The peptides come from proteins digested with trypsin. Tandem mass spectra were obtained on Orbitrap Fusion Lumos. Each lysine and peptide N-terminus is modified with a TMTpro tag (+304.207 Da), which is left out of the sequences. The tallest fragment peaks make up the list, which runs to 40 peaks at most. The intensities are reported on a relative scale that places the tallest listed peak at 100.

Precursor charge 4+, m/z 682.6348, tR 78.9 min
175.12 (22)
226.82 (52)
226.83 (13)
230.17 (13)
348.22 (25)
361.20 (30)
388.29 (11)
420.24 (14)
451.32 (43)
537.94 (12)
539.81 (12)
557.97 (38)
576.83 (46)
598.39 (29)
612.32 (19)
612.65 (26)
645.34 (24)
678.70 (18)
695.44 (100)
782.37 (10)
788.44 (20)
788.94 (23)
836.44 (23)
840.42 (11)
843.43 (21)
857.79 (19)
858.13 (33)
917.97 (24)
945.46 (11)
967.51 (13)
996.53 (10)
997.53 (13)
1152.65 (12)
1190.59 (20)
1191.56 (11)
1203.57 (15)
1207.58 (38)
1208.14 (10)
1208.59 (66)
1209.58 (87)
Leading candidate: DQGKDPATLDYVVPFK + a sodium ion in place of a proton (+21.982 Da) (site open)
Confidence in the match: highly likely
Next best: n/a
Measured neutral mass: 2726.510 Da
What each peak is:
  348.22 y3^2
  420.24 b1
  451.32 y1
  576.83 b5^2
  598.39 y2
  695.44 y3
  788.44 y11^2
  788.94 y11^2 13C
  836.44 b10^2
  917.97 b11^2
  967.51 b12^2
  1152.65 b5